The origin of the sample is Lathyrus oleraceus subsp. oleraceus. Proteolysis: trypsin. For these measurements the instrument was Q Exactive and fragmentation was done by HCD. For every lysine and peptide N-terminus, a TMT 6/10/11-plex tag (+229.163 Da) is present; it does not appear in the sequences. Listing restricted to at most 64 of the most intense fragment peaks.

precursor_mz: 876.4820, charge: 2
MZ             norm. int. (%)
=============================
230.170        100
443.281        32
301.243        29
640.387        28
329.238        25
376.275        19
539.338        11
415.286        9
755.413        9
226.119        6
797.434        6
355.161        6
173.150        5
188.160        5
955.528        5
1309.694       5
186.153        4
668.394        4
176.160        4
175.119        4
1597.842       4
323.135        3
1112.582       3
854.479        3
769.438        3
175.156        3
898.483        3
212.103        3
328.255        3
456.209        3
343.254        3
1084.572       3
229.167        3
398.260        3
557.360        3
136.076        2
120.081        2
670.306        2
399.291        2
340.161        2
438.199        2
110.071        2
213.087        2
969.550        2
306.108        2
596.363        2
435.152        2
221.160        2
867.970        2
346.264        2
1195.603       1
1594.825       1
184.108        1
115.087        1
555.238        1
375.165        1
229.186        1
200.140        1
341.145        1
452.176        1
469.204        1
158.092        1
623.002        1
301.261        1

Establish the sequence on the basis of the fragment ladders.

Precursor m/z 876.4820, charge 2+, neutral mass 1750.949 Da.

y fragments, read from the C-terminus, starting with one water and one proton (19.018):
y1 376.275: +357.257 = K(+229.16)
y2 539.338: +163.063 = Y
y3 640.387: +101.049 = T
y4 755.413: +115.026 = D
y5 854.479: +99.066 = V
y6 955.528: +101.049 = T
y7 1084.572: +129.044 = E
y9 1309.694: +225.122 = a gap consistent with P + Q
Taking the last y ion from MH+ leaves 442.26 = a gap consistent with N + V, after taking off the terminal +229.16

b ladder (N-terminus first), start = proton (1.007):
b1 329.238: +328.231 = V with the terminal +229.16
b2 443.281: +114.043 = N
b4 668.394: +225.113 = a gap consistent with P + Q
b5 797.434: +129.040 = E
b6 898.483: +101.049 = T
b8 1112.582: +214.099 = a gap consistent with D + V
Beyond the last b ion, up to the whole peptide (MH+, less water): 621.36 = an unread stretch

Partial sequence: VN[225.113]ETVDTYK.

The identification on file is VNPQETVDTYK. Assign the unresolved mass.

225.113 Da is PQ, whose residues add up to 225.111.
Its calculated mass is 1750.951 Da, and the precursor gives 1750.949.

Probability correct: 0.99
Interpreted peaks: 230.170 -> whole tag, 443.281 -> b2, 301.243 -> a1, 640.387 -> y3, 329.238 -> b1, 376.275 -> y1, 539.338 -> y2, 415.286 -> a2, 755.413 -> y4, 226.119 -> internal PQ, 797.434 -> b5, 355.161 -> internal PQE, 955.528 -> y6, 1309.694 -> y9, 668.394 -> b4, 1112.582 -> b8, 854.479 -> y5, 769.438 -> a5, 898.483 -> b6, 212.103 -> internal NP, 456.209 -> internal PQET, 1084.572 -> y7, 136.076 -> imm(Y), 670.306 -> internal PQETVD, 340.161 -> internal NPQ, 867.970 -> p-NH3(2+), 184.108 -> internal NP-CO, 469.204 -> internal NPQE